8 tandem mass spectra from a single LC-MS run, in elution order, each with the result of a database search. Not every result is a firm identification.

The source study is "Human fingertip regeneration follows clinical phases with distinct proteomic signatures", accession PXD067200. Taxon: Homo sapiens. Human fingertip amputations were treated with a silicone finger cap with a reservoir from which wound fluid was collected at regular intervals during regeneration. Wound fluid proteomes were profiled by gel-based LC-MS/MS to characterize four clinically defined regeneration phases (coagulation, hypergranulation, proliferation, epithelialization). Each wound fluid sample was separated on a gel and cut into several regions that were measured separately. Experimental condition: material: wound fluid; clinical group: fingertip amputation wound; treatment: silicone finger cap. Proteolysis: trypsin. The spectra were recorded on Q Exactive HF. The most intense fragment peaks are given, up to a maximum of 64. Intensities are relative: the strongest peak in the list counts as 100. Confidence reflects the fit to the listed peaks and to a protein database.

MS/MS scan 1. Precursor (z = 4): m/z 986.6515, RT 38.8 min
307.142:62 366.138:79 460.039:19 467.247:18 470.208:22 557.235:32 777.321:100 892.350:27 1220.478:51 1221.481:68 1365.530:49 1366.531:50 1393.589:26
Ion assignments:
m/z 307.142: y2+ +C(+57.02)K
m/z 470.208: y3+ +Y
m/z 557.235: y4+ +S
m/z 777.321: y6+ +GY
m/z 892.350: y7+ +D
m/z 1221.481: y11+
m/z 1365.530: y13+ +GS
m/z 1220.478: b13+
m/z 1366.531: y13+ M+1
Proposed peptides:
1) HGSGSGQSSSYGQHGSGSGQSSGYSQHGSGSGQDGYSYC(+57.02)K isolated at M+2, low, 60%
2) something unlisted, low, 40%
Precursor neutral mass: 3942.577 Da (M+2 peak)

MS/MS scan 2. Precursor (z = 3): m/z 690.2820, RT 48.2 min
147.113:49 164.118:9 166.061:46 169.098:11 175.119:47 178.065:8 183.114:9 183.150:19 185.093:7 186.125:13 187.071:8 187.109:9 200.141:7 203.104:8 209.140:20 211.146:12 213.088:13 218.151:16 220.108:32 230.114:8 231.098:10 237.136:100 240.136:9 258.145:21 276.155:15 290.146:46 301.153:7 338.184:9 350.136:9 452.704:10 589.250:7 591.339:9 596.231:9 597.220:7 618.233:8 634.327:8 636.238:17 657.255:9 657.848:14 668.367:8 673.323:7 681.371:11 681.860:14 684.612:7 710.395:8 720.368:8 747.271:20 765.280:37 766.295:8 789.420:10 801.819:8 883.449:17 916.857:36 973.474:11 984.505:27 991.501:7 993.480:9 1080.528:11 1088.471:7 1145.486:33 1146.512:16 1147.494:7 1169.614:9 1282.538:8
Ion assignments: no ion series assigned
Proposed peptides: unidentified
Precursor neutral mass: 2067.824 Da

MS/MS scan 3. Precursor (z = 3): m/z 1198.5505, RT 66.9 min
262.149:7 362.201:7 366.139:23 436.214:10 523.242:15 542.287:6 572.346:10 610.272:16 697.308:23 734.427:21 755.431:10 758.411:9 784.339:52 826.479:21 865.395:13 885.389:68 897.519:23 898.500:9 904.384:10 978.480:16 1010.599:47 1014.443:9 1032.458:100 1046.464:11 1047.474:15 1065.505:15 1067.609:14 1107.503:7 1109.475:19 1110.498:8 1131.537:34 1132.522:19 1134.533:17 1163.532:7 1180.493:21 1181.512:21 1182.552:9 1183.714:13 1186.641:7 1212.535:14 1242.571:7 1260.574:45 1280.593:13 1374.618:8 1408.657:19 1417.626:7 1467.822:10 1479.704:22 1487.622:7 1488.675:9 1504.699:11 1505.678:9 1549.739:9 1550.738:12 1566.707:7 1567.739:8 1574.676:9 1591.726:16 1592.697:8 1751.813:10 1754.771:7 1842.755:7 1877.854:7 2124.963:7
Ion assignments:
m/z 262.149: y2+ +SR
m/z 436.214: y4+ +SS
m/z 523.242: y5+ +S
m/z 610.272: y6+ +S
m/z 697.308: y7+ +S
m/z 784.339: y8+ +S
m/z 885.389: y9+ +T
m/z 1032.458: y10+ +F
m/z 1131.537: y11+ +V
m/z 1260.574: y12+ +E
m/z 542.287: b5+
m/z 865.395: b8+ +DAH
m/z 978.480: b9+ +L
m/z 1065.505: b10+ +S
m/z 1280.593: b12+ +SQ
m/z 1408.657: b13+ +Q
m/z 1479.704: b14+ +A
m/z 1751.813: b17+ +SGQ
m/z 1014.443: y10-H2O+
m/z 1242.571: y12-H2O+
m/z 1134.533: b11-H2O+
m/z 1549.739: b15-NH3+
m/z 1550.738: b15-NH3+ M+1
Proposed peptides:
1) LLEGEDAHLSSQQASGQSYSSREVFTSSSSSSSR isolated at M+2, high, 85%
2) LLEGEDAHLSSQQASGQ(+0.98)SYSSREVFTSSSSSSSR isolated at M+1, very low, 10%
Chemical formula: C146H231N45O61 | Explained intensity: 51% | Precursor neutral mass: 3592.630 Da (M+2 peak) | Order not shown by the fragments: L1-E5, D6-H8, S11-Q12, S15-Q17, S18-R22, S33-R34

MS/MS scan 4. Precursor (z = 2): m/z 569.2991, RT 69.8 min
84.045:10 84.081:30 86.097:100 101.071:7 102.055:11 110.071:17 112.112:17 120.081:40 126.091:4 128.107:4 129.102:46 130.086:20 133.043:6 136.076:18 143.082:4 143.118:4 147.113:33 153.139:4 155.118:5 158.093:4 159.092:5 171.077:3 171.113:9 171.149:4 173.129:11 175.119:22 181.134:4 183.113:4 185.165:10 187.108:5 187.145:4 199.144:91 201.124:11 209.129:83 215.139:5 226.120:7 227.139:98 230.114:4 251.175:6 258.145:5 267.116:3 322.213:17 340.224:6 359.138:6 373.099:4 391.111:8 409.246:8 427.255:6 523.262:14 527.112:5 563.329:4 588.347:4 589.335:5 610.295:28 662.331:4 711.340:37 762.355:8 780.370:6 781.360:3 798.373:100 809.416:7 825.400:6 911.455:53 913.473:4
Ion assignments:
m/z 175.119: y1+ +R
m/z 523.262: y5+
m/z 610.295: y6+ +S
m/z 711.340: y7+ +T
m/z 798.373: y8+ +S
m/z 911.455: y9+ +I
m/z 227.139: b2+ +(+26.02)-IS
m/z 340.224: b3+ +I
m/z 427.255: b4+ +S
m/z 158.093: y1-NH3+
m/z 780.370: y8-H2O+
m/z 209.129: b2-H2O+
m/z 322.213: b3-H2O+
m/z 409.246: b4-H2O+
m/z 112.112: a1+
m/z 199.144: a2+
m/z 173.129: SI-CO internal
m/z 183.113: SI-H2O internal
m/z 201.124: SI internal
m/z 86.097: L/I immonium
m/z 120.081: F immonium
Proposed peptides:
1) (+26.02)-ISISTSGGSFR, high, 85%
2) something unlisted, very low, 15%
Explained intensity: 67% | Precursor neutral mass: 1136.584 Da | Order not shown by the fragments: I1-S2, G7-F10

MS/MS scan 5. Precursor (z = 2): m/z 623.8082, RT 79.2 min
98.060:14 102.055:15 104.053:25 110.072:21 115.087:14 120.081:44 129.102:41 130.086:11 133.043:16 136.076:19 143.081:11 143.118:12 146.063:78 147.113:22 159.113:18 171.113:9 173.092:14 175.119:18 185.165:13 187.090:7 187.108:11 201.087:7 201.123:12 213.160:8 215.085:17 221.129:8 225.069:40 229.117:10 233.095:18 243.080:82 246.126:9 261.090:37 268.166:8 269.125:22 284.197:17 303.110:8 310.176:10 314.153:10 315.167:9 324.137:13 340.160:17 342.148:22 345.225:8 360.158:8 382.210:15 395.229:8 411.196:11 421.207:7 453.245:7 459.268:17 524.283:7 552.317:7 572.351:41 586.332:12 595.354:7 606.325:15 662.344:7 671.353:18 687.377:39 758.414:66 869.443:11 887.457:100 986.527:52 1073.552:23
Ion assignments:
m/z 175.119: y1+ +R
m/z 345.225: y3+ +GL
m/z 459.268: y4+ +N
m/z 572.351: y5+ +I
m/z 687.377: y6+ +D
m/z 758.414: y7+ +A
m/z 887.457: y8+ +E
m/z 986.527: y9+ +V
m/z 1073.552: y10+ +S
m/z 261.090: b2+ +(+42.01)-MS
m/z 360.158: b3+ +V
m/z 869.443: y8-H2O+
m/z 243.080: b2-H2O+
m/z 342.148: b3-H2O+
m/z 146.063: a1+
m/z 233.095: a2+
m/z 143.118: GL-CO internal
m/z 159.113: SV-CO internal
m/z 171.113: GL internal
m/z 173.092: EA-CO internal
m/z 187.108: SV internal
m/z 201.087: EA internal
m/z 201.123: VE-CO internal
m/z 229.117: VE internal
m/z 102.055: E immonium
m/z 104.053: M immonium
Proposed peptides:
1) (+42.01)-MSVEADINGLR, high, 85%
2) something unlisted, very low, 15%
Chemical formula: C51H87N15O19S | Explained intensity: 58% | Precursor neutral mass: 1245.602 Da | Order not shown by the fragments: G9-L10

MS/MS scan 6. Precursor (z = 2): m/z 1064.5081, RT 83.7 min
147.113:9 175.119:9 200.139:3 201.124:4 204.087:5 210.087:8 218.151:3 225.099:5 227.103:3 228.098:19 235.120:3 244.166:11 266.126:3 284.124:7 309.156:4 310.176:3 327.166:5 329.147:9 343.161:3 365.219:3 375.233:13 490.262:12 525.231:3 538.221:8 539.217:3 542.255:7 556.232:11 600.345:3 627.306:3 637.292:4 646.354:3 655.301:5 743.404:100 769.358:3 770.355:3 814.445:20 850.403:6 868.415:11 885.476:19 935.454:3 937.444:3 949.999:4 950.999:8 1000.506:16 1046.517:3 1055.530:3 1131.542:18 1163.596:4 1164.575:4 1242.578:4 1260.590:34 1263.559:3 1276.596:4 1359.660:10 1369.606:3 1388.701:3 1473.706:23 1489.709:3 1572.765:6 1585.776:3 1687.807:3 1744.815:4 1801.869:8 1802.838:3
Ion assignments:
m/z 175.119: y1+ +R
m/z 375.233: y3+ +LS
m/z 490.262: y4+ +D
m/z 646.354: y6+ +GV
m/z 743.404: y7+ +P
m/z 814.445: y8+ +A
m/z 885.476: y9+ +A
m/z 1000.506: y10+ +D
m/z 1131.542: y11+ +M
m/z 1260.590: y12+ +E
m/z 1359.660: y13+ +V
m/z 1473.706: y14+ +N
m/z 1572.765: y15+ +V
m/z 1687.807: y16+ +D
m/z 1744.815: y17+ +G
m/z 228.098: b2+ +(+42.01)-GQ
m/z 327.166: b3+ +V
m/z 556.232: b6+ +GGD
m/z 655.301: b7+ +V
m/z 769.358: b8+ +N
m/z 868.415: b9+ +V
m/z 1242.578: y12-H2O+
m/z 210.087: b2-H2O+
m/z 309.156: b3-H2O+
m/z 538.221: b6-H2O+
m/z 539.217: b6-NH3+
m/z 637.292: b7-H2O+
m/z 850.403: b9-H2O+
m/z 627.306: a7+
m/z 201.124: LS internal
m/z 329.147: DVN internal
m/z 343.161: NVE internal
Proposed peptides:
1) (+42.01)-GQVGGDVNVEMDAAPGVDLSR, low, 40%
2) something unlisted, low, 60%
Precursor neutral mass: 2127.002 Da

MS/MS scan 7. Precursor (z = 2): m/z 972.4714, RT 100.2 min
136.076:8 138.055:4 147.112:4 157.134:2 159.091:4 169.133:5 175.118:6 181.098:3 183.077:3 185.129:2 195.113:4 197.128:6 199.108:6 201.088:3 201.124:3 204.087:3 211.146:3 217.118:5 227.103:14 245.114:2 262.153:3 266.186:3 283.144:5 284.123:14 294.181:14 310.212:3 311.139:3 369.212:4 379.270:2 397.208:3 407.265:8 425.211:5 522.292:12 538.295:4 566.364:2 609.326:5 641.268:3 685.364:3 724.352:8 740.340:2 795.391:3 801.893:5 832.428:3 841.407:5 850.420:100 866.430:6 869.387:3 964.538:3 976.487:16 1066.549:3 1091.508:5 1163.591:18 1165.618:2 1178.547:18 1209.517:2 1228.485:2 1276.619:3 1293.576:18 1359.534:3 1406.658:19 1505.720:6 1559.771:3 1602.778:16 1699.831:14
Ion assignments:
m/z 175.118: y1+ +R
m/z 262.153: y2+ +S
m/z 425.211: y3+ +Y
m/z 685.364: y5+ +FL
m/z 832.428: y6+ +F
m/z 976.487: y8+ +GS
m/z 1091.508: y9+ +D
m/z 1178.547: y10+ +S
m/z 1293.576: y11+ +D
m/z 1505.720: y13+ +VL
m/z 1602.778: y14+ +P
m/z 801.893: y14++
m/z 1699.831: y15+ +P
m/z 850.420: y15++
m/z 245.114: b2+ +(+42.01)-TT
m/z 538.295: b5+ +PPV
m/z 1406.658: b13+
m/z 841.407: y15-H2O++
m/z 227.103: b2-H2O+
m/z 217.118: a2+
m/z 169.133: PV-CO internal
m/z 181.098: TP-H2O internal
m/z 195.113: PP internal
m/z 197.128: PV internal
m/z 199.108: TP internal
m/z 294.181: PPV internal
m/z 310.212: PVL internal
m/z 407.265: PPVL internal
m/z 522.292: PPVLD internal
m/z 609.326: PPVLDS internal
m/z 136.076: Y immonium
Proposed peptides:
1) (+42.01)-TTPPVLDSDGSFFLYSR, high, 85%
2) something unlisted, very low, 15%
Chemical formula: C89H130N20O29 | Explained intensity: 72% | Precursor neutral mass: 1942.928 Da | Order not shown by the fragments: T1-T2, G10-S11

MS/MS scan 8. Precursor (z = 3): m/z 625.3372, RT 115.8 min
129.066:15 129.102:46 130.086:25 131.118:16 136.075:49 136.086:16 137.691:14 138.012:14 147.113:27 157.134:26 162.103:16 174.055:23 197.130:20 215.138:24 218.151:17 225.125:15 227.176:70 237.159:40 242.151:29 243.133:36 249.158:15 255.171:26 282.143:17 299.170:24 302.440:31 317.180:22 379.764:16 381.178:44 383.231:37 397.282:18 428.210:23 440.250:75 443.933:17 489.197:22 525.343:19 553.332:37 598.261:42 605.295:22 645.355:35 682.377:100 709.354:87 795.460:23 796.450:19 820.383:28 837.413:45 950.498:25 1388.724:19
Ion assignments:
m/z 147.113: y1+ +K
m/z 381.178: y3+ +SM(+15.99)
m/z 709.354: y6+ +SQL
m/z 837.413: y7+ +Q
m/z 950.498: y8+ +L
m/z 255.171: b2+ +(+42.01)-VL
m/z 383.231: b3+ +Q
m/z 440.250: b4+ +G
m/z 553.332: b5+ +L
m/z 682.377: b6+ +E
m/z 795.460: b7+ +I
m/z 129.102: y1-H2O+
m/z 130.086: y1-NH3+
m/z 317.180: y3-CH4SO+
m/z 605.295: y5-NH3+
m/z 645.355: y6-CH4SO+
m/z 820.383: y7-NH3+
m/z 237.159: b2-H2O+
m/z 227.176: a2+
m/z 525.343: a5+
m/z 215.138: LE-CO internal
m/z 225.125: LE-H2O internal
m/z 242.151: LQ internal
m/z 243.133: LE internal
m/z 299.170: LQG internal
Proposed peptides:
1) (+42.01)-VLQGLEIELQSQLSM(+15.99)K, high, 90%
Chemical formula: C81H140N20O28S | Explained intensity: 67% | Precursor neutral mass: 1872.990 Da | Order not shown by the fragments: V1-L2, S11-L13, S14-M15